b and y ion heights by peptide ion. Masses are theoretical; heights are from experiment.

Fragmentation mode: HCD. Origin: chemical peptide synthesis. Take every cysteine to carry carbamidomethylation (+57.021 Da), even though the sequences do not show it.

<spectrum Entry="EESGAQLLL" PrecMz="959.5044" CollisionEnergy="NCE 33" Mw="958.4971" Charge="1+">
<MZ>132.102 245.186 259.092 346.124 403.146 474.183 486.329 602.242 715.326 828.410</MZ>
<h>638 2128 5317 2554 1489 8086 1064 10000 9360 1064</h>
<assignment>"y1" "y2" "b2" "b3" "b4" "b5" "y4" "b6" "b7" "b8"</assignment>
</spectrum>

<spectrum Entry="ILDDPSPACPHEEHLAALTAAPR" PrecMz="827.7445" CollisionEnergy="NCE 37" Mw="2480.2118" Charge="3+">
<MZ>175.119 227.175 258.150 272.172 342.202 343.209 414.246 457.229 515.294 602.277 628.378 639.844 699.415 708.373 756.900 770.452 836.915 872.433 883.536 920.960 964.476 1013.002 1020.595 1070.516 1128.029 1149.637 1184.571 1278.680 1415.739 1512.792 1672.822</MZ>
<h>1700 5400 400 2900 1801 2200 1700 1500 3799 500 3000 700 5000 4700 10000 9702 2700 1300 5098 9502 2500 4399 6299 300 600 5898 400 4299 1300 7998 700</h>
<assignment>"y1" "b2" "y5^2+" "y2" "b3" "y3" "y4" "b4" "y5" "b11^2+" "y6" "y12^2+" "y7" "y13^2+" "y14^2+" "y8" "y15^2+" "y16^2+" "y9" "y17^2+" "y18^2+" "y19^2+" "y10" "y20^2+" "y21^2+" "y11" "y22^2+" "y12" "y13" "y14" "y15"</assignment>
</spectrum>

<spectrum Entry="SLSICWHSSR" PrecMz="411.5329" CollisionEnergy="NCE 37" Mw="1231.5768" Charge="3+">
<MZ>175.119 201.123 243.625 262.151 336.664 349.183 416.680 473.222 486.242 672.321 832.352 945.436</MZ>
<h>3301 3899 2000 1600 300 6602 2200 200 10000 6499 9800 200</h>
<assignment>"y1" "b2" "y4^2+" "y2" "y5^2+" "y3" "y6^2+" "y7^2+" "y4" "y5" "y6" "y7"</assignment>
</spectrum>

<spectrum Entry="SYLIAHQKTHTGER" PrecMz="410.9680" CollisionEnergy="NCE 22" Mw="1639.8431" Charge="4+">
<MZ>251.103 364.187 365.188 388.867 426.562 462.231 464.257 478.749 518.611 547.279 582.797 639.339</MZ>
<h>900 100 300 900 1801 200 10000 100 900 300 900 200</h>
<assignment>"b2" "b3" "y9^3+" "y10^3+" "y11^3+" "y4" "y12^3+" "y8^2+" "y13^3+" "y9^2+" "y10^2+" "y11^2+"</assignment>
</spectrum>

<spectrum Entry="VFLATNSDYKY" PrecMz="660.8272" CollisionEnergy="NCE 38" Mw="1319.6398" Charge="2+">
<MZ>182.081 247.144 310.176 360.228 431.265 473.239 588.266 675.298 789.341 890.389 961.426 1074.510 1221.579</MZ>
<h>500 10000 3501 1200 100 1700 500 700 600 1000 1500 900 200</h>
<assignment>"y1" "b2" "y2" "b3" "b4" "y3" "y4" "y5" "y6" "y7" "y8" "y9" "y10"</assignment>
</spectrum>

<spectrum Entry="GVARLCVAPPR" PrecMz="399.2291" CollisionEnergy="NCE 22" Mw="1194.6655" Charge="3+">
<MZ>157.097 175.119 185.116 220.634 272.172 329.179 369.224 378.713 384.235 414.231 440.262 484.777 497.319 520.295 539.330 657.350 756.419</MZ>
<h>700 300 300 200 200 800 3601 500 100 200 1600 400 100 10000 600 900 700</h>
<assignment>"b2" "y1" "y3^2+" "y4^2+" "y2" "b6^2+" "y3" "b7^2+" "b4" "b8^2+" "y4" "y8^2+" "b5" "y9^2+" "y5" "b6" "b7"</assignment>
</spectrum>

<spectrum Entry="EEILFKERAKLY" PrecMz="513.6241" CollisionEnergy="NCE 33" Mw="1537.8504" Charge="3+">
<MZ>182.081 259.092 295.165 325.703 372.177 390.224 454.272 527.806 584.348 622.854 640.890 650.398 679.396 705.411 779.441 907.536 1054.604 1167.688</MZ>
<h>3201 2800 1400 200 500 500 3501 10000 8701 400 4600 800 2000 700 2300 2400 1400 200</h>
<assignment>"y1" "b2" "y2" "y5^2+" "b3" "y6^2+" "y7^2+" "y8^2+" "y9^2+" "b10^2+" "y10^2+" "y5" "b11^2+" "y11^2+" "y6" "y7" "y8" "y9"</assignment>
</spectrum>